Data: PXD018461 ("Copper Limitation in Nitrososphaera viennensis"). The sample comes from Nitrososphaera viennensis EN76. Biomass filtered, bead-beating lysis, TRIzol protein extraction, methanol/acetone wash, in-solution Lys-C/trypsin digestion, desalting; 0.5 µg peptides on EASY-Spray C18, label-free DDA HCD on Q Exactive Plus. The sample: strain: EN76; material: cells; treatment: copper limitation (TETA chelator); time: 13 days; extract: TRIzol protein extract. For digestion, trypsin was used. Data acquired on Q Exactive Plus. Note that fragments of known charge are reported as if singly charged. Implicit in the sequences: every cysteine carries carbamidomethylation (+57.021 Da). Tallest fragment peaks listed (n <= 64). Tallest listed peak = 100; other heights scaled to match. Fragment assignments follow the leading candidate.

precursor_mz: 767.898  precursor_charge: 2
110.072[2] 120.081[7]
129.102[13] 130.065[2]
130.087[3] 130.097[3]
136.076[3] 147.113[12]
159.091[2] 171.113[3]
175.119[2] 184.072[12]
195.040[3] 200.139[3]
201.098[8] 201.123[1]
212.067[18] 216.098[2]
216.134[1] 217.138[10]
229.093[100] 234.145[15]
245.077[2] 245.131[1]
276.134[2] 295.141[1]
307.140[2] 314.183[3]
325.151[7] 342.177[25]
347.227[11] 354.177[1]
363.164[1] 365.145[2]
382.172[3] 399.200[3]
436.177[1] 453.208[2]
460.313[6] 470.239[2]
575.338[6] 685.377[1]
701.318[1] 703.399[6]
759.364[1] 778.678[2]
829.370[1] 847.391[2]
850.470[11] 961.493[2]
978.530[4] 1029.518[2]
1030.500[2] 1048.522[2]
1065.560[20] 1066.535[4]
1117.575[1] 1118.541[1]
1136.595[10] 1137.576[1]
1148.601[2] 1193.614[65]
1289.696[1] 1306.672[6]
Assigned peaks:
229.093	b2
1193.614	y11
342.177	b3
1065.560	y9
212.067	b2-17
234.145	y2
129.102	y1-18
147.113	y1
850.470	y7
347.227	y3
1136.595	y10
201.098	a2
325.151	b3-17
120.081	F immonium
575.338	y5
460.313	y4
703.399	y6
978.530	y8
399.200	b4
171.113	internal IG
382.172	b4-17
130.087	y1-17
314.183	a3
453.208	b5-17
961.493	y8-17
1048.522	y9-17
470.239	b5
276.134	internal QF
216.098	internal SQ
201.123	internal LS
363.164	internal SQF
216.134	y2-18
Peptide candidates:
#1 NNIGASQFQDILSK - near certain, 99%
Mods: none | Monoisotopic mass: 1533.7787 Da | Backbone bonds with an ion: 12 of 13 | Source protein: Stomatin-like protein (NVIE_014050, A0A060HG84) | Location: 160-173